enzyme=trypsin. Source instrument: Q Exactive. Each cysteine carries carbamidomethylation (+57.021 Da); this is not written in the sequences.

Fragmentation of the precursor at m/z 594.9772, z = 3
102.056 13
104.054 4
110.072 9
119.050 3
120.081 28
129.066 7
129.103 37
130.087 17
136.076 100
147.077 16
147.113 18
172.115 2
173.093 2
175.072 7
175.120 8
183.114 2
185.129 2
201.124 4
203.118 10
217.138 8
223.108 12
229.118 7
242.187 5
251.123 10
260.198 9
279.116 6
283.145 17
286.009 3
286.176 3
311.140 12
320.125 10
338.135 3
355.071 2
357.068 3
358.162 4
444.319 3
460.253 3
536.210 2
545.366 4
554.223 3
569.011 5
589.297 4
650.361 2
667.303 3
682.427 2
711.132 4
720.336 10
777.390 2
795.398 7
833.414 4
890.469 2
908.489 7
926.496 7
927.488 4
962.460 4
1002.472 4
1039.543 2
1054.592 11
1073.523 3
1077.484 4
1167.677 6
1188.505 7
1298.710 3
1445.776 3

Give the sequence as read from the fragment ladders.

Precursor record: m/z 594.9772 | charge 3+ | neutral mass 1781.910 Da.

y series (read from the C-terminus; start 19.018, water plus a proton):
y1 147.113: +128.095 = K
y2 260.198: +113.085 = L/I
y4 444.319: +184.121 = a gap (could be A + L/I, in either order)
y5 545.366: +101.047 = T
y6 682.427: +137.061 = H
y8 926.496: +244.069 = a gap (could be D + E, or M(+15.99) + P, in either order)
y9 1054.592: +128.096 = K
y10 1167.677: +113.085 = L/I
y11 1298.710: +131.033 = M
y12 1445.776: +147.066 = F
The last y ion falls 337.14 short of MH+, which corresponds to unidentified residues

b ions, from the N-terminus, starting at a proton (1.007):
b2 175.072: +174.065 = tentatively S + S
b3 338.135: +163.063 = Y

The steps fix [174.065 Da]YFMLK[244.069 Da]HT[184.121 Da]LK, where a mass stands for residues that they leave open. Mass does not tell L from I, so L stands for either.

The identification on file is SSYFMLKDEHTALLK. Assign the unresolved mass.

174.065 Da is SS, whose residues add up to 174.064.
244.069 Da is DE, whose residues add up to 244.070.
184.121 Da is AL, whose residues add up to 184.121.
Whole peptide: calculated 1781.902 Da, measured 1781.910.

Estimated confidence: 99%
Labelled peaks:
| m/z | ion |
|---|---|
| 136.076 | immonium Y |
| 129.103 | y1-H2O |
| 120.081 | immonium F |
| 147.113 | y1 |
| 283.145 | internal-YF-CO |
| 130.087 | y1-NH3 |
| 147.077 | a2 |
| 102.056 | immonium E |
| 311.140 | internal-YF |
| 1054.592 | y9 |
| 320.125 | b3-H2O |
| 251.123 | internal-FM-CO |
| 260.198 | y2 |
| 110.072 | immonium H |
| 926.496 | y8 |
| 175.072 | b2 |
| 908.489 | y8-H2O |
| 279.116 | internal-FM |
| 1167.677 | y10 |
| 242.187 | y2-H2O |
| 545.366 | y5 |
| 589.297 | precursor-NH3+++ |
| 104.054 | immonium M |
| 1298.710 | y11 |
| 338.135 | b3 |
| 1445.776 | y12 |
| 444.319 | y4 |
| 286.176 | internal-TAL |
| 682.427 | y6 |
| 173.093 | internal-TA |
| 185.129 | internal-AL |